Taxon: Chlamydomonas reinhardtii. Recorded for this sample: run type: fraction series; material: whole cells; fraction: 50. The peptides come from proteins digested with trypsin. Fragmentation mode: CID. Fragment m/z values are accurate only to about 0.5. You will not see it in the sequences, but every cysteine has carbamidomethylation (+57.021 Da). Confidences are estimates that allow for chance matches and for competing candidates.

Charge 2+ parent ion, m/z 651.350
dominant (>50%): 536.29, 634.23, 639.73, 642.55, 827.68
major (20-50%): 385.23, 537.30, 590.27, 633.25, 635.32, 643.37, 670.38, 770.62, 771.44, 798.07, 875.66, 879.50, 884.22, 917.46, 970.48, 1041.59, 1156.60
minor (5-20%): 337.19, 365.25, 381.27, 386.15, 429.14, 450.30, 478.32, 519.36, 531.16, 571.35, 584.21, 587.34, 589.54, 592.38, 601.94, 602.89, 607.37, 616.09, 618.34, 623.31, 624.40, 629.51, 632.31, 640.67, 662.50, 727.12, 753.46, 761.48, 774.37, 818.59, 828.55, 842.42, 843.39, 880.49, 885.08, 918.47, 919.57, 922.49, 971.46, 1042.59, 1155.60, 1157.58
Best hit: RLDWVTAQANK
Reliability: 0.99
Close rivals: none in contention
Modifications: none
Elemental formula: C57H92N18O17
Bond coverage: 8 of 10
Order not shown by the fragments: R1-D3
Peak labels: b3+ (385.23); b3+ iso1 (386.15); y5+ (531.16); b4+ (571.35); y6+ (632.31); parent-H2O++ (642.55); b5+ (670.38); b6-H2O+ (753.46); b7+ (842.42); b7+ iso1 (843.39); y8+ (917.46); y8+ iso1 (918.47); b8+ (970.48); b8+ iso1 (971.46); b9+ (1041.59); b9+ iso1 (1042.59); b10+ (1155.60)